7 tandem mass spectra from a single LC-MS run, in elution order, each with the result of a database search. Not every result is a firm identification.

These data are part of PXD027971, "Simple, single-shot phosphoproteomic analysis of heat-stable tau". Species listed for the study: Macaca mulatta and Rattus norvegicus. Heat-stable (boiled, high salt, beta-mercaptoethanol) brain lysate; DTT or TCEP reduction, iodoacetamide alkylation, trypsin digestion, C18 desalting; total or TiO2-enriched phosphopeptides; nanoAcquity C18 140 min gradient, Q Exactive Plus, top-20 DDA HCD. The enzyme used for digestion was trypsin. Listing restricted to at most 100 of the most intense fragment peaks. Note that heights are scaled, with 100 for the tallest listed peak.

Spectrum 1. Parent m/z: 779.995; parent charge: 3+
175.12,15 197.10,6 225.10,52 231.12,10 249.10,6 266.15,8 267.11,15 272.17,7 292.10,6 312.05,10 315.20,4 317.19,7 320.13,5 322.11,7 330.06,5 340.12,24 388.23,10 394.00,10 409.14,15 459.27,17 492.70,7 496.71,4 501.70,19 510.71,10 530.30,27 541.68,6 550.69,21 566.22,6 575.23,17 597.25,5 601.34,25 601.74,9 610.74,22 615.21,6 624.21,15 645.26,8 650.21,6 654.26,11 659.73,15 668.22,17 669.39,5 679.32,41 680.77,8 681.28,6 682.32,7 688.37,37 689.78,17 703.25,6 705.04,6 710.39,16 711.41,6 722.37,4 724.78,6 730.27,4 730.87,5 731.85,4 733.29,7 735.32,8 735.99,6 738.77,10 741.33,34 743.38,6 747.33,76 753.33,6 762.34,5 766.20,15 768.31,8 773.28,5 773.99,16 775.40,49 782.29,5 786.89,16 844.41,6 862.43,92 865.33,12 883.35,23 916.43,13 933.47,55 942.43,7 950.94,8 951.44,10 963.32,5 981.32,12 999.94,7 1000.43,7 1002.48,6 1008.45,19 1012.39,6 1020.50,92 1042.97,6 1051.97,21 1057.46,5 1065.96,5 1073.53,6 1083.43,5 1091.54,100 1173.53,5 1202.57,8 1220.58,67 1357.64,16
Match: HSDS(ph)GSDSKHEASASSSAAAAAAR, 95%
Molecular formula: C87H141N32O42P
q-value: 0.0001
Source protein: Protein bassoon (Bsn, O88778)
Position in protein: 2630-2653
Order taken from the database: H1-S2, G5-D7, S8-K9
Fragment assignments: y1+ (175.12); a2+ (197.10); b2+ (225.10); int. HE-H2O (249.10); int. HE (267.11); y3+ (317.19); b3-H2O+ (322.11); b3+ (340.12); y4+ (388.23); b4-H3PO4+ (409.14); y5+ (459.27); b10-H3PO4++ (510.71); y6+ (530.30); b10-H2O++ (550.69); b11-H3PO4++ (575.23); y7+ (601.34); b12-H3PO4++ (610.74); b11-H2O++ (615.21); b11++ (624.21); b13-H3PO4++ (654.26); b12++ (659.73); b7-H3PO4+ (668.22); y15++ (679.32); y8+ (688.37); b14-H3PO4++ (689.78); b13++ (703.25); b15-H3PO4++ (733.29); b14++ (738.77); parent-H3PO4+++ (747.33); b7+ (766.20); b15-H2O++ (773.28); parent-H2O+++ (773.99); y9+ (775.40); b15++ (782.29); y17++ (786.89); y10+ (862.43); b9-H3PO4+ (883.35); y20++ (916.43); y11+ (933.47); y21-H3PO4++ (950.94); y21-H3PO4++ iso1 (951.44); b9-H2O+ (963.32); b9+ (981.32); y22-H3PO4++ (1008.45); y12+ (1020.50); y23-H3PO4++ (1051.97); y13-H2O+ (1073.53); y13+ (1091.54); y14-H2O+ (1202.57); y14+ (1220.58); y15+ (1357.64)

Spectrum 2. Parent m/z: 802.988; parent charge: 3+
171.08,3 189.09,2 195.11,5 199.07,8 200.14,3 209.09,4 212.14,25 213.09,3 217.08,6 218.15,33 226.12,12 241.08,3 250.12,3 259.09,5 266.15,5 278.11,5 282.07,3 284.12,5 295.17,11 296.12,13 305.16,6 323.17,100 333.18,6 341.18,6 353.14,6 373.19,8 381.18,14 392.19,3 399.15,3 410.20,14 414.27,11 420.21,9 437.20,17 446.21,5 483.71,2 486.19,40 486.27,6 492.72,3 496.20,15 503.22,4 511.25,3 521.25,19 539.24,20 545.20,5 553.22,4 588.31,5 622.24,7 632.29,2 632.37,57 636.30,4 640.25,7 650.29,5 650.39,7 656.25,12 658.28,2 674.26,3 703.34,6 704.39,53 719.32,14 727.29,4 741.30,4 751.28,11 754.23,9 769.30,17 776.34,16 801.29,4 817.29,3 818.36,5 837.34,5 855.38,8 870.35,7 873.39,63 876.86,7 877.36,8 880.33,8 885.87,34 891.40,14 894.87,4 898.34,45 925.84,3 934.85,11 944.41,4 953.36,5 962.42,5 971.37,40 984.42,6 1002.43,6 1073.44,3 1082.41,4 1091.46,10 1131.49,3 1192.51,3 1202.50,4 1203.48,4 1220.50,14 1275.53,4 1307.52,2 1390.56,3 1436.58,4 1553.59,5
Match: ESPPQPPADDGSEEPGS(ph)ETSDAK, 99%
Molecular formula: C94H144N25O47P
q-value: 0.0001
Order taken from the database: E1-S2, P3-Q5, P7-G11, S12-E13, P15-G16, E18-T19, A22-K23
Fragment assignments: a2+ (189.09); b2-H2O+ (199.07); y2-H2O+ (200.14); b2+ (217.08); y2+ (218.15); int. PPA (266.15); int. PAD (284.12); b3-H2O+ (296.12); int. PPQ (323.17); y3+ (333.18); int. PPAD (381.18); int. PADD (399.15); int. SPPQ (410.20); y4+ (420.21); y9-H3PO4++ (437.20); y9++ (486.19); int. PPADD (496.20); a5+ (511.25); b5+ (539.24); int. PPADDG (553.22); int. PPQPPA (588.31); y6-H2O+ (632.29); b6+ (636.30); y6+ (650.29); y7-H3PO4+ (719.32); y8-H3PO4+ (776.34); y7+ (817.29); y17-H3PO4++ (837.34); y9-H3PO4+ (873.39); y18-H3PO4++ (885.87); y18-H2O++ (925.84); y18++ (934.85); y9-H2O+ (953.36); y9+ (971.37); y10-H3PO4+ (1002.43); b11-H2O+ (1073.44); y10-H2O+ (1082.41); b11+ (1091.46); y13-H3PO4+ (1275.53); b13+ (1307.52); y14-H3PO4+ (1390.56); b14+ (1436.58)

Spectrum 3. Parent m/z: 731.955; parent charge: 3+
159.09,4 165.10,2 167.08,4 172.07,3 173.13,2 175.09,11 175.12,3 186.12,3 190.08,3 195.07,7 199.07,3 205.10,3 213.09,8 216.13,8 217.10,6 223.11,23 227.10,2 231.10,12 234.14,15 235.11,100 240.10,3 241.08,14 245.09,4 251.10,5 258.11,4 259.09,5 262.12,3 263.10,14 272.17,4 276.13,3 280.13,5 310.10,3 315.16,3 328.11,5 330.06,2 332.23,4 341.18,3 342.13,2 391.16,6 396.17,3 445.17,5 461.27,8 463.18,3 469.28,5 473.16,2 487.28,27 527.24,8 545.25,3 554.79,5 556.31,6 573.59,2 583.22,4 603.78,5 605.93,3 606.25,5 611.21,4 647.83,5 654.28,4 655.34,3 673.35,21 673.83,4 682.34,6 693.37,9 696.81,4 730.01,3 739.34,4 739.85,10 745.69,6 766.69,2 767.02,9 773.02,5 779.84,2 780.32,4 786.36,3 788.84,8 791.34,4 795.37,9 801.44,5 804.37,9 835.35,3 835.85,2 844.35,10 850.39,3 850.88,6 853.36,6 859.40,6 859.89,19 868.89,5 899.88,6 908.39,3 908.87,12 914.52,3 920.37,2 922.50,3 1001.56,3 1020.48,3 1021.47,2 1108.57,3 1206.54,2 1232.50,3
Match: DFQEDS(ph)WGETKHS(ph)PGVSK, 99%
Molecular formula: C88H130N24O38P2
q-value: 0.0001
Order taken from the database: D1-F2, E4-D5, G8-E9, T10-K11, P14-V16, S17-K18
Fragment assignments: Imm-W (159.09); y2-H2O+ (216.13); y2+ (234.14); a2+ (235.11); b2-H2O+ (245.09); b2+ (263.10); int. PGVS (341.18); b3+ (391.16); y7++ (396.17); y5-H2O+ (469.28); y5+ (487.28); y11-H3PO4++ (554.79); y6-H3PO4+ (556.31); y11++ (603.78); y12-H3PO4++ (647.83); y6+ (654.28); y7-H3PO4+ (693.37); y12++ (696.81); y13++ (780.32); y14-H3PO4++ (788.84); y7+ (791.34); y15-H3PO4++ (853.36); y9-H3PO4+ (922.50); y9+ (1020.48); y11-H3PO4+ (1108.57); y11+ (1206.54)

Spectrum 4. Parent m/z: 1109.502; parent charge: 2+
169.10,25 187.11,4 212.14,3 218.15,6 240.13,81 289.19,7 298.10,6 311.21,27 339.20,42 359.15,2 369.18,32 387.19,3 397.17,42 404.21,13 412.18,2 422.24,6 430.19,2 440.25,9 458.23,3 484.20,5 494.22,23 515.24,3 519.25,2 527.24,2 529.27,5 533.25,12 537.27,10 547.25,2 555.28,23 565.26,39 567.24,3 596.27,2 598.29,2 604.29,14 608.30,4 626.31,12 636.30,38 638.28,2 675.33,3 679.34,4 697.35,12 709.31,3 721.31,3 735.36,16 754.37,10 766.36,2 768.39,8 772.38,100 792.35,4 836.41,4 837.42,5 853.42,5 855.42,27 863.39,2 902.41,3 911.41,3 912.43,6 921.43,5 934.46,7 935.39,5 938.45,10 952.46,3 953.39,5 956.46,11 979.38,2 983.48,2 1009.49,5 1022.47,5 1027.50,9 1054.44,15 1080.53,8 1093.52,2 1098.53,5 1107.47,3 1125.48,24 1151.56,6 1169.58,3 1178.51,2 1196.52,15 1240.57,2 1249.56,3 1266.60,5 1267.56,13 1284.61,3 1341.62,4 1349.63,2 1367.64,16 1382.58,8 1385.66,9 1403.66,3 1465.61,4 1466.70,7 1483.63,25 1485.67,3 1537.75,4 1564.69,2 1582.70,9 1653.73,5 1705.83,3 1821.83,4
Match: (pyro)-QADVPAAVTDAAATT(ph)PAAEDAAK, 99%
Molecular formula: C90H145N24O39P
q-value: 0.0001
Source protein: Neuromodulin (Gap43, P07936)
Position in protein: 158-180
Order taken from the database: Q1-D3, A22-K23
Fragment assignments: int. PA (169.10); y2+ (218.15); int. PAA (240.13); y3+ (289.19); b3+ (298.10); int. VPAA (339.20); int. TDAA (359.15); a4+ (369.18); y4-NH3+ (387.19); b4+ (397.17); y4+ (404.21); b5+ (494.22); y5-H2O+ (515.24); y5+ (533.25); a6+ (537.27); b6-H2O+ (547.25); int. PAAVTD (555.28); b6+ (565.26); y6+ (604.29); a7+ (608.30); b7+ (636.30); y7+ (675.33); b8+ (735.36); y8-H2O+ (754.37); y8+ (772.38); b9+ (836.41); y9-H3PO4+ (855.42); y19-H2O++ (902.41); y19++ (911.41); y9-H2O+ (935.39); y9+ (953.39); y10-H3PO4+ (956.46); b11+ (1022.47); y11-H3PO4+ (1027.50); y10+ (1054.44); b12+ (1093.52); y12-H3PO4+ (1098.53); y11-H2O+ (1107.47); y11+ (1125.48); y13-H3PO4+ (1169.58); y12-H2O+ (1178.51); y12+ (1196.52); y13+ (1267.56); y14-H3PO4+ (1284.61); y14+ (1382.58); y15-H3PO4+ (1385.66); y15-H2O+ (1465.61); y15+ (1483.63); y16-H2O+ (1564.69); y16+ (1582.70); y17+ (1653.73); y19+ (1821.83)

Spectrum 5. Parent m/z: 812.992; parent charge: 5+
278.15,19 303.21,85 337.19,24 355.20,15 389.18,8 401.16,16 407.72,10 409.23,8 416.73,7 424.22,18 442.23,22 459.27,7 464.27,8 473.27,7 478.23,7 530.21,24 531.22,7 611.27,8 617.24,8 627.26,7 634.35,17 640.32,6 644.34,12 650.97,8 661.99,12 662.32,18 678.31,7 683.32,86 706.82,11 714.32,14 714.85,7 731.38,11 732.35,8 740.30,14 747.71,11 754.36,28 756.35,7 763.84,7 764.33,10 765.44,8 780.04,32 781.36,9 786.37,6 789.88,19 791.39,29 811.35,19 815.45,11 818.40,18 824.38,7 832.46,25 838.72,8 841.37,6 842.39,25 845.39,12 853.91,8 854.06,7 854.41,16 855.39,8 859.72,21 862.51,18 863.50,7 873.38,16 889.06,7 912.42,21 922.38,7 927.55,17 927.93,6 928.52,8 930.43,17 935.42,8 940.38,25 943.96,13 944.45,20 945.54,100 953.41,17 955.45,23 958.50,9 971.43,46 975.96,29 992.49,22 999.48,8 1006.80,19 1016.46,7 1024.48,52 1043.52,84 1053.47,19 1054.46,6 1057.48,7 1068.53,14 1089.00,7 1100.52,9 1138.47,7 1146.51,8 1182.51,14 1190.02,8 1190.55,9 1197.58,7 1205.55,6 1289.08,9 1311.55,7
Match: T(ph)PPKDLPTIPGVTSPTSDEPPM(ox)QASQSHLHSSPEDKR, 90%
Molecular formula: C169H271N48O64PS
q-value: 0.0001
Source protein: Eukaryotic translation initiation factor 4E-binding protein 1 (Eif4ebp1, Q62622)
Position in protein: 69-105
Order taken from the database: T1-T8, P10-G11, V12-S14, P21-M22, S25-H28, P33-D35, K36-R37
Fragment assignments: b3-H3PO4+ (278.15); y2+ (303.21); int. PGVT (355.20); int. PTSD (401.16); b8-H3PO4++ (416.73); int. PGVTS (442.23); b9-H3PO4++ (473.27); y8++ (478.23); int. PTSDE (530.21); int. PTSDEP (627.26); b6-H3PO4+ (634.35); b12-NH3++ (640.32); y5+ (644.34); y17+++ (650.97); y18+++ (683.32); b6-H2O+ (714.32); y13++ (754.36); y14-NH3++ (781.36); y14++ (789.88); b15++ (791.39); y7+ (818.40); b8-H3PO4+ (832.46); y15-NH3++ (845.39); y15++ (853.91); y15++ iso1 (854.41); y23+++ (859.72); b8-H2O+ (912.42); b8+ (930.43); y17-CH4SO++ (943.96); y17-CH4SO++ iso1 (944.45); b9-H3PO4+ (945.54); y8+ (955.45); y17++ (975.96); y28+++ (1006.80); y18++ (1024.48); b9+ (1043.52); y9+ (1068.53); y19++ (1089.00); y20++ (1146.51); y21++ (1190.02); b11+ (1197.58); y23++ (1289.08)

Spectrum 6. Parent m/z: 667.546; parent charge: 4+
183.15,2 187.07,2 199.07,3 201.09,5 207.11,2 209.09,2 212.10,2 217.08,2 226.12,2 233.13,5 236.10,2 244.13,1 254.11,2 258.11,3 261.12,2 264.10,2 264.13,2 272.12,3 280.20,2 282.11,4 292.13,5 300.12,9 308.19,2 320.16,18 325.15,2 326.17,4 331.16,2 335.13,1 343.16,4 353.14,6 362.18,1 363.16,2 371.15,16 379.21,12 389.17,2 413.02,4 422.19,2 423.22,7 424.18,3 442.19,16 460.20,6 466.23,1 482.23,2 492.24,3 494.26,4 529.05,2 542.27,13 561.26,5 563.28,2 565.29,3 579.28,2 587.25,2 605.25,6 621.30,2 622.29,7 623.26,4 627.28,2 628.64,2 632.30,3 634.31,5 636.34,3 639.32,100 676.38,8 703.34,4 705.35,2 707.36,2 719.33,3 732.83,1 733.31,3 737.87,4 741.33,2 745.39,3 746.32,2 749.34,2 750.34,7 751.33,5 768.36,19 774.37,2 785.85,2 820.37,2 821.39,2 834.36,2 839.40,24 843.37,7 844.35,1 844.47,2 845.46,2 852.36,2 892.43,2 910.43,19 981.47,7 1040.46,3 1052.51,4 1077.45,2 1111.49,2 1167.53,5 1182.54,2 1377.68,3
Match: ESTAAYQTSSS(ph)PPIDAAAAEPYGFR, 65%; else ESTAAYQTSS(ph)SPPIDAAAAEPYGFR, 20%; else ESTAAYQTS(ph)SSPPIDAAAAEPYGFR, 15%
The site of the modification is ambiguous.
Source protein: Microtubule-associated protein 1B (Map1b, P15205)
Position in protein: 1802-1826
Fragment assignments, taking the likeliest candidate: int. DA (187.07); b2-H2O+ (199.07); int. AE (201.09); b2+ (217.08); int. TAA-H2O (226.12); int. PY-CO (233.13); int. TAA (244.13); int. AAE-H2O (254.11); int. DAA (258.11); int. PY (261.12); int. YQ-CO (264.13); int. AAE (272.12); int. YQ (292.13); b3-H2O+ (300.12); int. PPI (308.19); y5++ (320.16); int. PID (326.17); int. STAA (331.16); int. AAAE (343.16); y3-NH3+ (362.18); int. AYQ (363.16); b4-H2O+ (371.15); y3+ (379.21); b4+ (389.17); int. PPID (423.22); b5-H2O+ (442.19); b5+ (460.20); y9-H2O++ (482.23); int. PPIDA (494.26); y4+ (542.27); int. PPIDAA (565.29); b6-H2O+ (605.25); y5-NH3+ (622.29); b6+ (623.26); y12-NH3++ (632.30); y5+ (639.32); b7-H2O+ (733.31); y14++ (737.87); y6-H2O+ (750.34); y6+ (768.36); y7-H2O+ (821.39); b8-H2O+ (834.36); y7+ (839.40); b8+ (852.36); y8-H2O+ (892.43); y8+ (910.43); y9+ (981.47); y10+ (1052.51); y11+ (1167.53); y13+ (1377.68)

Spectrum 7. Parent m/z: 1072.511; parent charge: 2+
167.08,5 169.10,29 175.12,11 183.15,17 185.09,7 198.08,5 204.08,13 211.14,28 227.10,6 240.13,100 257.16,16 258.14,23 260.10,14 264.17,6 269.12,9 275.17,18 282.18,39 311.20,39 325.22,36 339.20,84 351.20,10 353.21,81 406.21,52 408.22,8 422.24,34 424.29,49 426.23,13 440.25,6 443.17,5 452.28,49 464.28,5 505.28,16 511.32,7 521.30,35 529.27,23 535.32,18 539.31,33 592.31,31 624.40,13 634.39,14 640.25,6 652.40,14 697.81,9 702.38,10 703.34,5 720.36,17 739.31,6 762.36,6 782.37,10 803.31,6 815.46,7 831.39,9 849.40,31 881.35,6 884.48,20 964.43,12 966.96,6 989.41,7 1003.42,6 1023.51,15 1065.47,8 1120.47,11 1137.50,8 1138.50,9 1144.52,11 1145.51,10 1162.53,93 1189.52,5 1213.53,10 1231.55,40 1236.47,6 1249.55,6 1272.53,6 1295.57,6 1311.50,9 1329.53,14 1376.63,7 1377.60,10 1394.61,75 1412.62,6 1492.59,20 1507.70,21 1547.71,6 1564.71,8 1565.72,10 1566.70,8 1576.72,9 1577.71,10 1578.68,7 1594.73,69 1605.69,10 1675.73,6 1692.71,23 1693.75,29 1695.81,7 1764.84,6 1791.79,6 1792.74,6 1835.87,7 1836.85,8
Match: LPAAVSLYS(ph)PTDEQSVMQK, 90%
Molecular formula: C90H147N22O34PS
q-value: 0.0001
Source protein: Protein piccolo (Pclo, Q9JKS6)
Position in protein: 1833-1851
Order taken from the database: L1-P2, Q18-K19
Fragment assignments: int. PA (169.10); a2+ (183.15); b2+ (211.14); int. PAA (240.13); y2-H2O+ (257.16); y2-NH3+ (258.14); int. MQ (260.10); b3-H2O+ (264.17); y2+ (275.17); b3+ (282.18); a4+ (325.22); int. PAAV (339.20); b4+ (353.21); y3+ (406.21); a5+ (424.29); int. PTDE (443.17); b5+ (452.28); y4+ (505.28); a6+ (511.32); b6-H2O+ (521.30); b6+ (539.31); y5+ (592.31); a7+ (624.40); b7-H2O+ (634.39); b7+ (652.40); y12-H3PO4++ (697.81); y6-NH3+ (703.34); y6+ (720.36); b8+ (815.46); y7-H2O+ (831.39); y7+ (849.40); b9-H3PO4+ (884.48); y8+ (964.43); y18-H3PO4++ (966.96); parent-H3PO4++ (1023.51); y9+ (1065.47); y10-H2O+ (1144.52); y10-NH3+ (1145.51); y10+ (1162.53); y11-H3PO4+ (1231.55); y11-H2O+ (1311.50); y11+ (1329.53); y12-H3PO4+ (1394.61); y12+ (1492.59); y13-H3PO4+ (1507.70); y14-H3PO4+ (1594.73); y14+ (1692.71); y16-H3PO4+ (1764.84); y17-H3PO4+ (1835.87)